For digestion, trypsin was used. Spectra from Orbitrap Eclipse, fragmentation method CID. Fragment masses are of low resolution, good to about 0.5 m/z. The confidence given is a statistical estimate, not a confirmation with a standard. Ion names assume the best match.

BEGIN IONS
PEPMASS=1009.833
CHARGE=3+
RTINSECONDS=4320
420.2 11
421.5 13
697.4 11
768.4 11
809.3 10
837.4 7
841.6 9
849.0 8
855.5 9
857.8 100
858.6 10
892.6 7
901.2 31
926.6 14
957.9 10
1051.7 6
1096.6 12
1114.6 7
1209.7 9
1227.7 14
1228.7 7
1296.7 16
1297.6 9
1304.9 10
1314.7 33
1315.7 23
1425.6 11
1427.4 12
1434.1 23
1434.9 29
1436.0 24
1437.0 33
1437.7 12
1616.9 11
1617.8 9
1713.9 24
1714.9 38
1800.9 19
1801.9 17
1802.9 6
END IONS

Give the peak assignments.
841.6: y4, 421.5: y4(2+), 1616.9: y11, 809.3: y11(2+), 1713.9: y12, 857.8: y12(2+), 1800.9: y13, 901.2: y13(2+), 957.9: y14(2+), 1051.7: y16(2+), 1304.9: y21(2+), 420.2: b1, 697.4: b3, 768.4: b4, 855.5: b5, 926.6: b6, 1114.6: b8, 1227.7: b9, 1314.7: b10, 1427.4: b21(2+), 837.4: b5-18, 1096.6: b8-18, 1209.7: b9-18, 1296.7: b10-18, 1228.7: b9 M+1, 1315.7: b10 M+1, 1617.8: y11 M+1, 1801.9: y13 M+1

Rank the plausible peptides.
1. (tmtpro)-DYNASASTISPPSSMEEDK(tmtpro)FSR (0.99)

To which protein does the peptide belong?
Microtubule-associated protein 1B (MAP1B, P46821), residues 1199 to 1220.

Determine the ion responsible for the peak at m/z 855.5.
The peak at m/z 855.5 belongs to b5, i.e. the first 5 residues (DYNAS), charge 1+.